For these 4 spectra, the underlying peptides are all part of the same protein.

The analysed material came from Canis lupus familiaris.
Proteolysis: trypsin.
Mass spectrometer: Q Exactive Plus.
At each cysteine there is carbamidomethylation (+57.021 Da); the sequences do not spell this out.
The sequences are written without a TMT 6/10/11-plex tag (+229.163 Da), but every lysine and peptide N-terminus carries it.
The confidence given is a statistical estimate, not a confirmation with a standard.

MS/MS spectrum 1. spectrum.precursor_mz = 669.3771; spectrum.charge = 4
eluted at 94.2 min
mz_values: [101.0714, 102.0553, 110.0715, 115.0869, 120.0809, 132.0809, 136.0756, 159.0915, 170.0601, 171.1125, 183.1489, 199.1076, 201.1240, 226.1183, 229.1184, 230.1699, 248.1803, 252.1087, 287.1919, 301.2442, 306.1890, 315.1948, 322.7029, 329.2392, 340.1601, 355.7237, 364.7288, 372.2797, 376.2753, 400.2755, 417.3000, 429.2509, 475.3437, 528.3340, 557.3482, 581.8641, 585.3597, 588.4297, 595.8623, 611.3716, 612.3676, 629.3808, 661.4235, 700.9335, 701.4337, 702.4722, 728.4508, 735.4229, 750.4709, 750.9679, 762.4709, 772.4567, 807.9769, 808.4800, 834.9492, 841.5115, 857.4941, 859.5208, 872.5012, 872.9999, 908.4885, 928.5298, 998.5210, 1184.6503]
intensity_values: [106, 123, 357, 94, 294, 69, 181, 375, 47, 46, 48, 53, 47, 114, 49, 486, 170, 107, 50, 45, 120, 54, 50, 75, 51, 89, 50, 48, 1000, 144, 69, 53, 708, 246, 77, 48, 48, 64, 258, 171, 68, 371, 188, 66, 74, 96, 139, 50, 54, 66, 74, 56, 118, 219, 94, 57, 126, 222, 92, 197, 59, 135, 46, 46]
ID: GLQTVEALTFQHNFPTWVK
Conf.: very strong, 99%
Fragment ions:
376.2753,y1
475.3437,y2
661.4235,y3
762.4709,y4
859.5208,y5
287.1919,b1
400.2755,b2
528.3340,b3
629.3808,b4
728.4508,b5
857.4941,b6
928.5298,b7
834.9492,b13(2+)
908.4885,b14(2+)
322.7029,y3-NH3(2+)
841.5115,y5-H2O
611.3716,b4-H2O
998.5210,b16-H2O(2+)
372.2797,a2
171.1125,PT-CO internal
199.1076,PT internal
201.1240,TV internal
229.1184,VE internal
252.1087,HN internal
101.0714,imm Q
102.0553,imm E
110.0715,imm H
120.0809,imm F
159.0915,imm W
230.1699,cleaved tag

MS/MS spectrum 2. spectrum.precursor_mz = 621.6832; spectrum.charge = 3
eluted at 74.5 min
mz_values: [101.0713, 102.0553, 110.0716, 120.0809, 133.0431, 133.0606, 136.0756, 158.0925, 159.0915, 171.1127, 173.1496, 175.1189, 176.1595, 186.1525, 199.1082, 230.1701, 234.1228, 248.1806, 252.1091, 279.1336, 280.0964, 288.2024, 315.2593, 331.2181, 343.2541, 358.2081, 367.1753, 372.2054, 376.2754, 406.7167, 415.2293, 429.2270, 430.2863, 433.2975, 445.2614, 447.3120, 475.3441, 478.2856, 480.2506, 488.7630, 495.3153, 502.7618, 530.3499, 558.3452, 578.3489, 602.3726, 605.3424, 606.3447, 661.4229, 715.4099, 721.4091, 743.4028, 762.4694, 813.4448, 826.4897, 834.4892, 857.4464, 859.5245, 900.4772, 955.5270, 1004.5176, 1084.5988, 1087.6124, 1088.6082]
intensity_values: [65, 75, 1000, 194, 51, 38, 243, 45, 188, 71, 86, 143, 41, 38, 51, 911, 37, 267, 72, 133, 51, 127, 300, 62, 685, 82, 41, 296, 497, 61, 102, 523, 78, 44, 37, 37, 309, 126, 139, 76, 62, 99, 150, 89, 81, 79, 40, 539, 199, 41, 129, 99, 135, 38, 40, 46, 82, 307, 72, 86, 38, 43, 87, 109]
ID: TFQHNFPTWVK
Conf.: very strong, 99%
Fragment ions:
376.2754,y1
475.3441,y2
661.4229,y3
762.4694,y4
859.5245,y5
331.2181,b1
478.2856,b2
606.3447,b3
743.4028,b4
372.2054,b4(2+)
857.4464,b5
429.2270,b5(2+)
1004.5176,b6
502.7618,b6(2+)
578.3489,a3
715.4099,a4
171.1127,PT-CO internal
199.1082,PT internal
252.1091,HN internal
101.0713,imm Q
110.0716,imm H
120.0809,imm F
159.0915,imm W
230.1701,cleaved tag

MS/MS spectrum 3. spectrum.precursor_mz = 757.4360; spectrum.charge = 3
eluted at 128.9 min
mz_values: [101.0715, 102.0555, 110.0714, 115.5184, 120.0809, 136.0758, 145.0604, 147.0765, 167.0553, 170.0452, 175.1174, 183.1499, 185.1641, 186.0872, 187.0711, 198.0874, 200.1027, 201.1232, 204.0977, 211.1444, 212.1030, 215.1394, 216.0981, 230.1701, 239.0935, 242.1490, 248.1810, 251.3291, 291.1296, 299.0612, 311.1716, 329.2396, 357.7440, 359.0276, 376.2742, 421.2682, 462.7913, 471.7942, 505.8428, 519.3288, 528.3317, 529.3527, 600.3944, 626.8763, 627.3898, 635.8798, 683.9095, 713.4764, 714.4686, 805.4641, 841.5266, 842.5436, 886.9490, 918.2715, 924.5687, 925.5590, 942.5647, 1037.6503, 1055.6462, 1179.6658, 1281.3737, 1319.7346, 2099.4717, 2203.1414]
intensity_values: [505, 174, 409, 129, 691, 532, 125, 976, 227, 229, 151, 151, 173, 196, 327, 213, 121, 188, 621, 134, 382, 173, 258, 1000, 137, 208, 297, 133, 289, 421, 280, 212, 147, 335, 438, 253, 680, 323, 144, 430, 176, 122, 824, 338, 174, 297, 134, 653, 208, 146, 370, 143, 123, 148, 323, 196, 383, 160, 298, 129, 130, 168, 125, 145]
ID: VLSALQTIQSLLVAQGGASGQ
Conf.: very strong, 99%
Fragment ions:
147.0765,y1
204.0977,y2
291.1296,y3
329.2396,b1
529.3527,b3
600.3944,b4
713.4764,b5
841.5266,b6
942.5647,b7
1055.6462,b8
186.0872,y2-H2O
187.0711,y2-NH3
924.5687,b7-H2O
925.5590,b7-NH3
1037.6503,b8-H2O
198.0874,GAS-H2O internal
216.0981,GAS internal
101.0715,imm Q
230.1701,cleaved tag

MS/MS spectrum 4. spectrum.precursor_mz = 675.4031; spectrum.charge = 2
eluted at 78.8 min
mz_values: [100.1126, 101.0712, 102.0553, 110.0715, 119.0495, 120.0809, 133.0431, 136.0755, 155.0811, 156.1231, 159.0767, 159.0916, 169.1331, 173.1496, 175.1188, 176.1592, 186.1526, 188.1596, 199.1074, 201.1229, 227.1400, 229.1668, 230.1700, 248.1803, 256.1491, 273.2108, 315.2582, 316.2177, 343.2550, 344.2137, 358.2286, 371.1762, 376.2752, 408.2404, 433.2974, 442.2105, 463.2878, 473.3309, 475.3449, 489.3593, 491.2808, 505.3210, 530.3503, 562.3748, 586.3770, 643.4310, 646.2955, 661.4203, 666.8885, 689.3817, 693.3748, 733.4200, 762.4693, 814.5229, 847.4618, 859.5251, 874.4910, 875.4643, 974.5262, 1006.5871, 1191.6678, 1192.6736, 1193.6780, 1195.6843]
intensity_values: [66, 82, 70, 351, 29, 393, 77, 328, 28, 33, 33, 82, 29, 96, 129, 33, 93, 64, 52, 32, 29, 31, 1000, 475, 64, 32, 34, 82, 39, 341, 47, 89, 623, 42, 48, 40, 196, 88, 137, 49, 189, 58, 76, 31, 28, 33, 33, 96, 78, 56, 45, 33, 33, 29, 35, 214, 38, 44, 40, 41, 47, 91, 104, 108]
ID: NFPTWVK
Conf.: very strong, 99%
Fragment ions:
376.2752,y1
475.3449,y2
661.4203,y3
762.4693,y4
859.5251,y5
1006.5871,y6
344.2137,b1
491.2808,b2
689.3817,b4
875.4643,b5
974.5262,b6
316.2177,a1
463.2878,a2
847.4618,a5
666.8885,p-NH3(2+)
120.0809,imm F
159.0916,imm W
230.1700,cleaved tag

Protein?
Angiotensinogen (AGT, A0A8C0NFU3).

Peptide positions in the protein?
VLSALQTIQSLLVAQGGASGQ (232-252), GLQTVEALTFQHNFPTWVK (405-423), TFQHNFPTWVK (413-423), NFPTWVK (417-423).

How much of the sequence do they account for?
Together they cover 40 out of 539 residues (7%).